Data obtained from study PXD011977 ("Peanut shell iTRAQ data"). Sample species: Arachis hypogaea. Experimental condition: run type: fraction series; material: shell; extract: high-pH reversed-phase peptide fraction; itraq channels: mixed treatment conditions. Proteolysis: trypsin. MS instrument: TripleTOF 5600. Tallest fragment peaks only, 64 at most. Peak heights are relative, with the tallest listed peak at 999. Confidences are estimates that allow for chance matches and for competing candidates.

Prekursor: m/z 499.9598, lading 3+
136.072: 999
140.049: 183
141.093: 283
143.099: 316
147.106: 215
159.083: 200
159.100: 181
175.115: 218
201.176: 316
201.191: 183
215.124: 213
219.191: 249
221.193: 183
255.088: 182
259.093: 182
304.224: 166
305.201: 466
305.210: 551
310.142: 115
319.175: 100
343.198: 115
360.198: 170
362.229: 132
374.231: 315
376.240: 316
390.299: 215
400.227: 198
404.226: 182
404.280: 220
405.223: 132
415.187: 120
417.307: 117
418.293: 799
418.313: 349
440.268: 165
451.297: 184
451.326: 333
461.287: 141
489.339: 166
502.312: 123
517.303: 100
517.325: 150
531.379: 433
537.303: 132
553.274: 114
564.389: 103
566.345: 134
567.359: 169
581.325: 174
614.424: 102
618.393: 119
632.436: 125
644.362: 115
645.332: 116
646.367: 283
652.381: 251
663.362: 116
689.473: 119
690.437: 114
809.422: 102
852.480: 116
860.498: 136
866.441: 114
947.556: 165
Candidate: (+304.21)-ILTGYEITGAR - near certain, 99%
Chemical formula: C60[13C]7H112N17[15N]O20; Precursor error: +4.7 ppm; Bonds covered: 6 of 10; Precursor neutral mass: 1496.858 Da; Residues the ladder does not order: Y5-E6, T8-R11
Fragment annotation: 390.299 a1 | 404.226 y4 | 418.293 b1 | 517.303 y5 | 531.379 b2 | 614.424 b3-H2O | 632.436 b3 | 809.422 y7 | 866.441 y8